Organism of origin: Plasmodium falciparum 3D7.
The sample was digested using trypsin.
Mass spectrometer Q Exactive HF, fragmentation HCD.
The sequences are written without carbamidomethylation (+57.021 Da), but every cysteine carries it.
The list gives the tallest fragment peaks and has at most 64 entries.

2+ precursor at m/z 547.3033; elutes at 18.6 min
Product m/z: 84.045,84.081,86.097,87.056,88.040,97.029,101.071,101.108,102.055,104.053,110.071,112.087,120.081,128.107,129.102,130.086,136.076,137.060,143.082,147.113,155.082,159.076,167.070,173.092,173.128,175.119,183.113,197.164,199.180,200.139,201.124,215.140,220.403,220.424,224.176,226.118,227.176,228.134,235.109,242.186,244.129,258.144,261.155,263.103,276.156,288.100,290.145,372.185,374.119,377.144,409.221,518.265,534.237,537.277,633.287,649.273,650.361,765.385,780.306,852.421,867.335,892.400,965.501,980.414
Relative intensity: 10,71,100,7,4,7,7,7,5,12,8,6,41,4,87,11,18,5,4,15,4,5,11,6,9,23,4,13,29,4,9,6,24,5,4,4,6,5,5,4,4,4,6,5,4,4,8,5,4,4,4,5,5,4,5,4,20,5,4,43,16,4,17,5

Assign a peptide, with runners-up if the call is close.
* KISDIQFSR [99%]

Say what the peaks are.
- y1, 175.12
- y3, 409.22
- y4, 537.28
- y5, 650.36
- y6, 765.39
- y7, 852.42
- y8, 965.50
- b2, 242.19
- b2-H2O, 224.18
- a1, 101.11
- immonium Q-NH3, 84.05
- immonium K-NH3, 84.08
- immonium L/I, 86.10
- immonium D, 88.04
- immonium Q, 101.07
- immonium R-NH3, 112.09
- immonium F, 120.08

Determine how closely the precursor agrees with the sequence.
Theoretical m/z = 547.3037, thus error = -0.6 ppm.

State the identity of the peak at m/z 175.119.
m/z 175.119 is labelled y1, which refers to the last residue (R), charge 1+.

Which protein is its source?
asparagine synthase (glutamine-hydrolyzing) (PF3D7_0309500, O77330), residues 510 to 518.